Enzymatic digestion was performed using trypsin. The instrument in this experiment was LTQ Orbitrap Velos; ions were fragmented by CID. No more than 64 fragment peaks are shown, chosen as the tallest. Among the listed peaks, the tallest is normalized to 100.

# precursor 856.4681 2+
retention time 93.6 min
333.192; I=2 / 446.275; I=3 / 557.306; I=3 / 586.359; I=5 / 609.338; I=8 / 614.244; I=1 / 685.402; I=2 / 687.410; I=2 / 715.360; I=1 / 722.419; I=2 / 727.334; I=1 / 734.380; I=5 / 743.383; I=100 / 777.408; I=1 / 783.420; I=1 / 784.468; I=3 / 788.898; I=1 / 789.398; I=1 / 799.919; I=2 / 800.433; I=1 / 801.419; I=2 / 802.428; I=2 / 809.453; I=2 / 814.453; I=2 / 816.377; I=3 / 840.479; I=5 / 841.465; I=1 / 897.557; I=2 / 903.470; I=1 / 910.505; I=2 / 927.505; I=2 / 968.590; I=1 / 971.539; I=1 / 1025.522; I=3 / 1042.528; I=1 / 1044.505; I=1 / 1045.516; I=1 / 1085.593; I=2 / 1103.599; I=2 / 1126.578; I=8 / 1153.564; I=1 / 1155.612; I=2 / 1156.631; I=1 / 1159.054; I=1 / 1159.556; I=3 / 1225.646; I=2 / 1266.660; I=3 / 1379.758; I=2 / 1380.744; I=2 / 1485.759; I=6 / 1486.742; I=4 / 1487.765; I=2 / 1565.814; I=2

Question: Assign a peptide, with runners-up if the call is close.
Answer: ILPYVTDTSLYLWK
Conf.: 99%

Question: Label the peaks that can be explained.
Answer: 333.192 is y2 +WK, 446.275 is y3 +L, 609.338 is y4 +Y, 722.419 is y5 +L, 809.453 is y6 +S, 910.505 is y7 +T, 1025.522 is y8 +D, 1126.578 is y9 +T, 1225.646 is y10 +V, 1485.759 is y12 +PY, 743.383 is y12++, 799.919 is y13++ +L, 586.359 is b5, 687.410 is b6 +T, 802.428 is b7 +D, 903.470 is b8 +T, 1103.599 is b10 +SL, 1266.660 is b11 +Y, 1379.758 is b12 +L, 1565.814 is b13 +W, 734.380 is y12-H2O++, 1085.593 is b10-H2O

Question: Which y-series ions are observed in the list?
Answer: y2, y3, y4, y5, y6, y7, y8, y9, y10, y12 and y13.

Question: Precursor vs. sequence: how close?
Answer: Against the calculated m/z of 856.4689, the error is -0.9 ppm.